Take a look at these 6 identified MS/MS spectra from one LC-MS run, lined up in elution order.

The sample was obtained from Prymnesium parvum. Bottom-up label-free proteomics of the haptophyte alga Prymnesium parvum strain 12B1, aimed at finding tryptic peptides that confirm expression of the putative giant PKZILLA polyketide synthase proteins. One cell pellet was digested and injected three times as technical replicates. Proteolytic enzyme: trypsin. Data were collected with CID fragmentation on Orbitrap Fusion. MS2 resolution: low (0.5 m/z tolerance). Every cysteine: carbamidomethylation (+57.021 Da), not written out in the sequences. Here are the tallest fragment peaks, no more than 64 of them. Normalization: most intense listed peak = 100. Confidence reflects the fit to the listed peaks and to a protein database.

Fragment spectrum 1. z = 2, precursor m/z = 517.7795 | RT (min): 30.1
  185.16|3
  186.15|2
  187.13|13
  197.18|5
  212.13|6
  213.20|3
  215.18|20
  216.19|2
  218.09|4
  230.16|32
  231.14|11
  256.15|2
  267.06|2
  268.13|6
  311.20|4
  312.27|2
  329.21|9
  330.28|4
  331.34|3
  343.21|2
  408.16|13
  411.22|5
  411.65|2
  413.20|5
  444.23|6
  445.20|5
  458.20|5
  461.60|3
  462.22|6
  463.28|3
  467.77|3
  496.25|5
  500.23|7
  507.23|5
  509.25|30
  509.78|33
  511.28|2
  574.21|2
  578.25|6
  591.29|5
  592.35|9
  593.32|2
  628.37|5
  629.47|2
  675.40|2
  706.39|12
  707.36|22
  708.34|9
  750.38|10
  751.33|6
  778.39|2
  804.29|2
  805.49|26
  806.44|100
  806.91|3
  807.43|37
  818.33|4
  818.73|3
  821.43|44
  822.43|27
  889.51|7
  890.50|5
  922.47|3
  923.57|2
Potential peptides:
- TKVDEMIAK - 0.99
PTMs: none | Calculated monoisotopic mass: 1033.5478 Da | Protein: NAD-dependent epimerase/dehydratase domain-containing protein (AB1Y20_003681, A0AB34J5H8)
Labelled peaks: 218.09 y(2)+, 462.22 y(4)+, 591.29 y(5)+, 706.39 y(6)+, 805.49 y(7)+, 230.16 b(2)+, 329.21 b(3)+, 444.23 b(4)+, 212.13 b(2)-H2O+, 311.20 b(3)-H2O+, 509.25 p-H2O++

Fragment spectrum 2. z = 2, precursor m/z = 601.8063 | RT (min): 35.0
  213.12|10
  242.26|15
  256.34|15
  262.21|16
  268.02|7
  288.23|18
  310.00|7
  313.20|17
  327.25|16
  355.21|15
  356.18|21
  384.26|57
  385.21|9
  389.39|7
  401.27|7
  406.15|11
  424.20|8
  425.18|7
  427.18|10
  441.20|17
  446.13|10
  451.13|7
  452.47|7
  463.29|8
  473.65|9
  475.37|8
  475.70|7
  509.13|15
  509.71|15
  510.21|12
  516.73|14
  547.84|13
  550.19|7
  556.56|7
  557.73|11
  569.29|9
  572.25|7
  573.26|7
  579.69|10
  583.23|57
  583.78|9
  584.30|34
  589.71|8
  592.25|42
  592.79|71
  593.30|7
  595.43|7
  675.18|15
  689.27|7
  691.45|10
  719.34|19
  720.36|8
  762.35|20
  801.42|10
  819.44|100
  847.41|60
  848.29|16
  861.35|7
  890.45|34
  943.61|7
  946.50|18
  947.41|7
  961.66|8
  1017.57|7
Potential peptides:
- GLAAAGSNDGTIR - 0.99
PTMs: none | Calculated monoisotopic mass: 1201.6051 Da | Protein: Uncharacterized protein (AB1Y20_019321, A0AB34JTZ9)
Labelled peaks: 288.23 y(2)+, 389.39 y(3)+, 762.35 y(7)+, 819.44 y(8)+, 890.45 y(9)+, 516.73 y(11)++, 573.26 y(12)++, 242.26 b(3)+, 313.20 b(4)+, 384.26 b(5)+, 441.20 b(6)+, 801.42 y(8)-H2O+, 401.27 y(8)-H2O++, 943.61 y(10)-H2O+, 424.20 b(6)-NH3+, 356.18 a(5)+, 592.79 p-H2O++, 385.21 b(5)+ iso1

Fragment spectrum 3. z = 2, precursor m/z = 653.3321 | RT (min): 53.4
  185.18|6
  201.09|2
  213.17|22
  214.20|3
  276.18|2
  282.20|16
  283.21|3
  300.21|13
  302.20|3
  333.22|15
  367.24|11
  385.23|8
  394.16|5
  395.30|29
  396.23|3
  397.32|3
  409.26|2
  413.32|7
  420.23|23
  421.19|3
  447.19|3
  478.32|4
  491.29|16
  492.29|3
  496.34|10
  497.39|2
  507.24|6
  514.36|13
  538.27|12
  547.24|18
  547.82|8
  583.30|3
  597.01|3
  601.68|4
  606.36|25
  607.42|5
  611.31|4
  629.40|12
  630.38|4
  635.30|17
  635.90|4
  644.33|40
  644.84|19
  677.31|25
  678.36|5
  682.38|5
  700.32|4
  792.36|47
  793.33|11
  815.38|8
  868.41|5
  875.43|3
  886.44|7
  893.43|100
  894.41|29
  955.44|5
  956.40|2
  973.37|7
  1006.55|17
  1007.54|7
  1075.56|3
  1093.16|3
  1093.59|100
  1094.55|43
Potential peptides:
- LVSITDADASGTR - 0.99
PTMs: none | Calculated monoisotopic mass: 1304.6572 Da | Protein: pyruvate carboxylase (AB1Y20_022075, A0AB34JG84)
Labelled peaks: 276.18 y(2)+, 333.22 y(3)+, 420.23 y(4)+, 491.29 y(5)+, 606.36 y(6)+, 677.31 y(7)+, 792.36 y(8)+, 893.43 y(9)+, 447.19 y(9)++, 1006.55 y(10)+, 1093.59 y(11)+, 547.24 y(11)++, 597.01 y(12)++, 213.17 b(2)+, 300.21 b(3)+, 413.32 b(4)+, 514.36 b(5)+, 629.40 b(6)+, 700.32 b(7)+, 815.38 b(8)+, 886.44 b(9)+, 973.37 b(10)+, 875.43 y(9)-H2O+, 1075.56 y(11)-H2O+, 538.27 y(11)-H2O++, 282.20 b(3)-H2O+, 395.30 b(4)-H2O+, 496.34 b(5)-H2O+, 611.31 b(6)-H2O+, 682.38 b(7)-H2O+, 868.41 b(9)-H2O+, 955.44 b(10)-H2O+, 185.18 a(2)+, 385.23 a(4)+, 644.33 p-H2O++, 396.23 b(4)-H2O+ iso1, 421.19 y(4)+ iso1, 492.29 y(5)+ iso1, 497.39 b(5)-H2O+ iso1, 607.42 y(6)+ iso1, 630.38 b(6)+ iso1, 678.36 y(7)+ iso1, 793.33 y(8)+ iso1, 894.41 y(9)+ iso1, 956.40 b(10)-H2O+ iso1, 1007.54 y(10)+ iso1, 1094.55 y(11)+ iso1

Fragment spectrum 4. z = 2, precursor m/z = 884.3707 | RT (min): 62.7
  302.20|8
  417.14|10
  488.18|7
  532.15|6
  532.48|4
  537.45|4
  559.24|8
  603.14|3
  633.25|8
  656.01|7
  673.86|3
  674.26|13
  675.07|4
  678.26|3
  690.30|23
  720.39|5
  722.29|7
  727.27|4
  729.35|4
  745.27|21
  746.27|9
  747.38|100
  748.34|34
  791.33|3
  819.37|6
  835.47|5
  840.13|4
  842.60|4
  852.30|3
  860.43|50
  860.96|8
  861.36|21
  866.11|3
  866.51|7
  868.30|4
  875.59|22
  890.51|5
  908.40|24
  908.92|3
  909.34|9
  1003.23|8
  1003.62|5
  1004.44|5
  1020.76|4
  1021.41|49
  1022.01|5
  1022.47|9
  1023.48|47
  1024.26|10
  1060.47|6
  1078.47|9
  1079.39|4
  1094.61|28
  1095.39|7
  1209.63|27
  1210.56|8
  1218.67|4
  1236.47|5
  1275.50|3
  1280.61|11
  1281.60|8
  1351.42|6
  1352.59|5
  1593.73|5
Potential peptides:
- ADDDAADAYLGGTDGGGAR - 0.99
PTMs: none | Calculated monoisotopic mass: 1766.7343 Da | Protein: Septin-type G domain-containing protein (AB1Y20_023589, A0AB34JH60)
Labelled peaks: 532.15 y(6)+, 633.25 y(7)+, 690.30 y(8)+, 747.38 y(9)+, 860.43 y(10)+, 1023.48 y(11)+, 1094.61 y(12)+, 1209.63 y(13)+, 1280.61 y(14)+, 791.33 y(17)++, 302.20 b(3)+, 488.18 b(5)+, 559.24 b(6)+, 674.26 b(7)+, 745.27 b(8)+, 908.40 b(9)+, 1021.41 b(10)+, 1078.47 b(11)+, 1236.47 b(13)+, 1351.42 b(14)+, 1593.73 b(18)+, 729.35 y(9)-H2O+, 727.27 b(8)-H2O+, 1060.47 b(11)-H2O+, 417.14 b(4)+ or y(5)+, 875.59 p-H2O++, 675.07 b(7)+ iso1, 746.27 b(8)+ iso1, 748.34 y(9)+ iso1, 1079.39 b(11)+ iso1, 1210.56 y(13)+ iso1, 1281.60 y(14)+ iso1, 1352.59 b(14)+ iso1

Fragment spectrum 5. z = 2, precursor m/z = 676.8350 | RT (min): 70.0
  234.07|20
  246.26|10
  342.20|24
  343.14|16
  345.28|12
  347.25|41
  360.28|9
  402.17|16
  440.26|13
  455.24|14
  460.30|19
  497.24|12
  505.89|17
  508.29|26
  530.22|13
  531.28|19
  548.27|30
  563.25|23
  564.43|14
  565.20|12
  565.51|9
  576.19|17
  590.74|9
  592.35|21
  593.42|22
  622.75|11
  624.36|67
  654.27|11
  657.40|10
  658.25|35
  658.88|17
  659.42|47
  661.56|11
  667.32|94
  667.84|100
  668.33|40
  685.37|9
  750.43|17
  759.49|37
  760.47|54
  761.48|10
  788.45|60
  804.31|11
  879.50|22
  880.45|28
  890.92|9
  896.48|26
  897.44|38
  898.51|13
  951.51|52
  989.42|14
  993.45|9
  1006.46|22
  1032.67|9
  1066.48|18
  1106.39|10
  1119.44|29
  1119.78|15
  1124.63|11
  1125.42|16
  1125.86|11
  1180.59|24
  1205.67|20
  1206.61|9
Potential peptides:
- ATNDYEQALLSK - 0.99
PTMs: none | Calculated monoisotopic mass: 1351.6620 Da | Protein: Calponin-homology (CH) domain-containing protein (AB1Y20_010814, A0AB34ISG1)
Labelled peaks: 234.07 y(2)+, 347.25 y(3)+, 460.30 y(4)+, 531.28 y(5)+, 659.42 y(6)+, 788.45 y(7)+, 951.51 y(8)+, 1066.48 y(9)+, 1180.59 y(10)+, 402.17 b(4)+, 565.20 b(5)+, 1006.46 b(9)+, 1119.44 b(10)+, 548.27 b(5)-NH3+, 804.31 b(7)-H2O+, 989.42 b(9)-NH3+, 667.84 p-H2O++

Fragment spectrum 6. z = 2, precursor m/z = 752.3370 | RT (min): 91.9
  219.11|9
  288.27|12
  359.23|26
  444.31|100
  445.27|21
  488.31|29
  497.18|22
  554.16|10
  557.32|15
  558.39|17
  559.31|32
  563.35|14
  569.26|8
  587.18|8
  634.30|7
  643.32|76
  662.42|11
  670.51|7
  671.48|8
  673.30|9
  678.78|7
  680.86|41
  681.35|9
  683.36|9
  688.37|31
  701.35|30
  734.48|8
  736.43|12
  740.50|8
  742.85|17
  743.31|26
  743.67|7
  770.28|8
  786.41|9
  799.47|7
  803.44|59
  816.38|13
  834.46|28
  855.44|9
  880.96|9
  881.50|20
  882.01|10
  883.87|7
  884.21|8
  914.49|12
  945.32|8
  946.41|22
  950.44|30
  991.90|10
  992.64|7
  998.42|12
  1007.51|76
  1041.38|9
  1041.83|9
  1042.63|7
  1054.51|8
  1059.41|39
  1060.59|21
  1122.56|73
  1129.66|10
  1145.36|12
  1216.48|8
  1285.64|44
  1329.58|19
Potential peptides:
- FAYDGFDEAEALR - 0.99
PTMs: none | Calculated monoisotopic mass: 1502.6678 Da | Protein: Uncharacterized protein (AB1Y20_001442, A0AB34K8E6)
Labelled peaks: 288.27 y(2)+, 359.23 y(3)+, 488.31 y(4)+, 559.31 y(5)+, 688.37 y(6)+, 803.44 y(7)+, 950.44 y(8)+, 1007.51 y(9)+, 1122.56 y(10)+, 1285.64 y(11)+, 643.32 y(11)++, 678.78 y(12)++, 219.11 b(2)+, 497.18 b(4)+, 554.16 b(5)+, 701.35 b(6)+, 816.38 b(7)+, 945.32 b(8)+, 1145.36 b(10)+, 1216.48 b(11)+, 1329.58 b(12)+, 786.41 y(7)-NH3+, 634.30 y(11)-H2O++, 683.36 b(6)-H2O+, 998.42 b(9)-H2O+, 673.30 a(6)+, 743.31 p-H2O++